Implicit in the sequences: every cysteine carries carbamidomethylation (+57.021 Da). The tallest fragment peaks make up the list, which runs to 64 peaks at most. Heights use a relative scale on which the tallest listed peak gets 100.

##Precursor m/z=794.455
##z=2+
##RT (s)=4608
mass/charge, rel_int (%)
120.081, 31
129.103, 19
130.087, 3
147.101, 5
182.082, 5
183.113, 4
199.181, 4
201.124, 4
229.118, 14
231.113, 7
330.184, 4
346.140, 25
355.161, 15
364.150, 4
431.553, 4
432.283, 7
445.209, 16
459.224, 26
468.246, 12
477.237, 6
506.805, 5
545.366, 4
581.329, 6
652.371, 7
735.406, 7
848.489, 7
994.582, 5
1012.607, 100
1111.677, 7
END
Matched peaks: 432.283 = y4 | 545.366 = y5 +L | 1012.607 = y9 | 506.805 = y9++ | 1111.677 = y10 +V | 229.118 = b2 +ID | 477.237 = b4 +FT | 129.103 = y1-H2O | 130.087 = y1-NH3 | 994.582 = y9-H2O | 459.224 = b4-H2O | 201.124 = a2 | 346.140 = int. DFT-H2O | 355.161 = int. PEQ | 364.150 = int. DFT | 468.246 = int. PEQL | 581.329 = int. PEQLL | 652.371 = int. PEQLLA | 120.081 = imm. F
Sequence: IDFTVPEQLLATIK 0.90
Elemental formula: C74H122N16O22; Theoretical neutral mass: 1586.8920 Da; Bond coverage: 5 of 13; Protein: Uncharacterized protein (BruAb1_1095, Q57D48); Protein positions: 202-215; Observed mass: 1586.895 Da

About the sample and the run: Sample organism: Brucella abortus. The sample: strain: 104-M; material: cells. The sample was digested using trypsin. Measured on Q Exactive.